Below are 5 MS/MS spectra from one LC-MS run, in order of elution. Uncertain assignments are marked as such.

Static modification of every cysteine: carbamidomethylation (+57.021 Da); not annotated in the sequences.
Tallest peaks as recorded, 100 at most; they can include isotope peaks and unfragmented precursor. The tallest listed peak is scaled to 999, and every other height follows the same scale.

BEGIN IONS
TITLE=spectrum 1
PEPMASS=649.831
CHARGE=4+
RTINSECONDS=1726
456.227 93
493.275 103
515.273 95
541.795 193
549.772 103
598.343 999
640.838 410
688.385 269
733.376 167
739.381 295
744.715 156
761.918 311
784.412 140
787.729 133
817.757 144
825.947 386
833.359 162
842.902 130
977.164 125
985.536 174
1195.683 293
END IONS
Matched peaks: no assignments
Sequence: not identified

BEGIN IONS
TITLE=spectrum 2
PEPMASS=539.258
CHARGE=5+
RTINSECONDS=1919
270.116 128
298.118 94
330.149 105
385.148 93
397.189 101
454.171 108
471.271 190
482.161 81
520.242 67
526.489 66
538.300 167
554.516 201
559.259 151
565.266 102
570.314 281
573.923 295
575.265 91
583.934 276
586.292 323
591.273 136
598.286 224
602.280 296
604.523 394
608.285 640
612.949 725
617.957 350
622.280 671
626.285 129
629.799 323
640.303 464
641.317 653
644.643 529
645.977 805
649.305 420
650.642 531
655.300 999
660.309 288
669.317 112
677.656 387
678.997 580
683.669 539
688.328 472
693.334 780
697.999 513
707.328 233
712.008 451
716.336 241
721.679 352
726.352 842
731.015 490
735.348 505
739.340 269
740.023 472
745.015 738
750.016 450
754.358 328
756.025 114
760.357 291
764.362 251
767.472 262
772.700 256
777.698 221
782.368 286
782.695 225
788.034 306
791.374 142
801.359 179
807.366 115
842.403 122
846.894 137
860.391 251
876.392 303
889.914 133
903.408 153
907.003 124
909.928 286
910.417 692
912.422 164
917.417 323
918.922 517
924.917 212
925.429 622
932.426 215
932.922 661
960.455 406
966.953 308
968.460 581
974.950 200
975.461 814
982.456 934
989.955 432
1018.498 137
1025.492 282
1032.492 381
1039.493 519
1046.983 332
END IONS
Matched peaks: no assignments
Sequence: no reliable match

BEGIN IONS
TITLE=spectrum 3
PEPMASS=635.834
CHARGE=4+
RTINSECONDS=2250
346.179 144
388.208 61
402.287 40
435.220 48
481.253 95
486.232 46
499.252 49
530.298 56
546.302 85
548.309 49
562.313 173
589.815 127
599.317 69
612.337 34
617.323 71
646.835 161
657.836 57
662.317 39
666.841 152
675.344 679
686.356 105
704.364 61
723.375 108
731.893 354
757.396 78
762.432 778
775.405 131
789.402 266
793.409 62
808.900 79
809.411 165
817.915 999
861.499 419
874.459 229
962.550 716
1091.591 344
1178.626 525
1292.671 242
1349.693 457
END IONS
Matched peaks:
  402.287 y3
  562.313 y4
  762.432 y6
  861.499 y7
  962.550 y8
  1091.591 y9
  546.302 y9++
  1178.626 y10
  589.815 y10++
  1292.671 y11
  646.835 y11++
  1349.693 y12
  675.344 y12++
  731.893 y13++
  789.402 y14++
  817.915 y15++
  874.459 y16++
  548.309 b5
  793.409 b8
  666.841 y12-NH3++
  723.375 y13-NH3++
  808.900 y15-H2O++
  809.411 y15-NH3++
  346.179 b3-H2O
  530.298 b5-H2O
  617.323 b6-H2O
  704.364 b7-H2O
  775.405 b8-H2O
Sequence: LYSIASSALGDLGNSETVSLCVKR (confidence 99%)
Monoisotopic mass: 2539.2952 Da
Share of listed intensity explained: 92%
Bond coverage: 14 of 23
Order not fixed by the main ion series: L1-A5, S6-A8, S19-L20, V22-R24

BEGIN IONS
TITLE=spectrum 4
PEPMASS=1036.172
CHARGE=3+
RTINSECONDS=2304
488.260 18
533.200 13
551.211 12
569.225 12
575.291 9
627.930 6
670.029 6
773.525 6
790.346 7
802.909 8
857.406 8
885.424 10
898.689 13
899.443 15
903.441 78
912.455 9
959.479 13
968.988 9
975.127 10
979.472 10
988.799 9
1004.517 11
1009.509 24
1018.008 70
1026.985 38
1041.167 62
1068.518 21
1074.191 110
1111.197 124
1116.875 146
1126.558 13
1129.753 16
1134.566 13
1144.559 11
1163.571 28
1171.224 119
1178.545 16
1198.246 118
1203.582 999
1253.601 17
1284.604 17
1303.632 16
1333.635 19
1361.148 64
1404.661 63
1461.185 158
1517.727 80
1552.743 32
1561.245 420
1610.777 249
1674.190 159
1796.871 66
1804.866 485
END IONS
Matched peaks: no assignments
Sequence: unassigned

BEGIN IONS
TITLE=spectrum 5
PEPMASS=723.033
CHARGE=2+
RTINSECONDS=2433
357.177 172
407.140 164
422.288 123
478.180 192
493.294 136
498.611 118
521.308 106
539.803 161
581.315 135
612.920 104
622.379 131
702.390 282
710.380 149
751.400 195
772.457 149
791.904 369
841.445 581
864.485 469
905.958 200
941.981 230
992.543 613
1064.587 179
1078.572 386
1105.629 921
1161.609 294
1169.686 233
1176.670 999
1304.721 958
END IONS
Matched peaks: no assignments
Sequence: unidentified

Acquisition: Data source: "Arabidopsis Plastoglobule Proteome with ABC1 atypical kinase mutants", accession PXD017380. Sample source (organism): Arabidopsis thaliana. Sample details: strain: Col-0; time: 2.5 weeks growth; medium: soil, 16 hour photoperiod. Protein digestion was performed with trypsin. The spectra were recorded on Q Exactive.